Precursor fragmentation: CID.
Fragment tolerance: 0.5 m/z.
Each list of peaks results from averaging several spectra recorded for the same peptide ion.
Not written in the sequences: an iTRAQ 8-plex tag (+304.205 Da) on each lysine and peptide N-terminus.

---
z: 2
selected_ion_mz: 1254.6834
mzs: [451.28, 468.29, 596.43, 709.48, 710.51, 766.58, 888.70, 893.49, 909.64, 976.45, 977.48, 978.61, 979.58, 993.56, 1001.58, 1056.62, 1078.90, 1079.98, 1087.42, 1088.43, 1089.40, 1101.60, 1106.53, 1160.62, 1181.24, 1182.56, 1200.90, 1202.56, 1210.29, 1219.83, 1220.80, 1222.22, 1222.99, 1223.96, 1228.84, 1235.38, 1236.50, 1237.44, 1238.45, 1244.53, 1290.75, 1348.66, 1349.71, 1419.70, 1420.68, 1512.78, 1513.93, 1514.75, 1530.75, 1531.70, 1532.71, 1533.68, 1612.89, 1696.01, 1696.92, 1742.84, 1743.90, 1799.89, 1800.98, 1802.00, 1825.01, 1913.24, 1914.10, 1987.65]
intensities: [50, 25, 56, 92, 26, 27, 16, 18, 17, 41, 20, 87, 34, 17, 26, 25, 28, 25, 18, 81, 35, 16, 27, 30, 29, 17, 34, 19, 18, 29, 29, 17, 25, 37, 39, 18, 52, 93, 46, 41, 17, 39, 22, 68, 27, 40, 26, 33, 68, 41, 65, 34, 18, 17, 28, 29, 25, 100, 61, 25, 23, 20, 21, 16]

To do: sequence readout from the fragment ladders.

The precursor ion at m/z 1254.6834 carries charge 2+, so its neutral mass is 2507.352 Da.

y ladder as read from the C-terminus, with water plus a proton (19.018) as the base:
y1 451.28: +432.26 = K(+304.21)
y? 976.45: +525.17 = a gap, left open
y? 1160.62: +184.17 = possibly A + L/I, or P + S (order not shown)
y? 1530.75: +370.13 = a gap, left open
y? 1742.84: +212.09 = possibly D + P, or L/I + V (order not shown)
y? 1799.89: +57.05 = G
Subtract the last y ion from the whole peptide (MH+): 708.47 = a gap, left open

b series, read from the N-terminus, beginning at a proton (1.007):
b1 468.29: +467.28 = Y with the terminal +304.21
b2 596.43: +128.14 = Q
b3 709.48: +113.05 = L/I
b4 766.58: +57.10 = G
b6 978.61: +212.03 = possibly D + P, or L/I + V (order not shown)
b7 1106.53: +127.92 = Q
b8 1219.83: +113.30 = L/I
b9 1348.66: +128.83 = E
b10 1419.70: +71.04 = A
b11 1532.71: +113.01 = L/I
b12 1696.01: +163.30 = Y

b 1696.01 plus y 451.28 differs from the neutral mass plus two protons by 362.08 = a gap, left open

From these steps alone: YQLG[212.03 Da]QLEALY[362.08 Da]K. Each L may be isoleucine.

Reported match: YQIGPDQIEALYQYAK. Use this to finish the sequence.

- PD: calculated 212.080, observed 212.03
- QYA: calculated 362.159, observed 362.08
Calculated mass 2507.352 Da; observed 2507.352 Da.

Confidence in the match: 99%
Ion assignments:
y13 1799.89
b3 709.48
b6 978.61
b7-H2O 1088.43
b10 1419.70
y10 1530.75
b11 1532.71
y13 M+1 1800.98
b2 596.43
y1 451.28
y10 M+1 1531.70
y5 976.45
b9 1348.66
b7-H2O M+1 1089.40
b11 M+1 1533.68
b6 M+1 979.58
b11-H2O 1514.75
y7 1160.62
y12 1742.84
b8 1219.83
b7 1106.53
b10 M+1 1420.68
b4 766.58
b3 M+1 710.51
y12 M+1 1743.90
b1 468.29
b9 M+1 1349.71
y5 M+1 977.48
b8-NH3 1202.56
b12 1696.01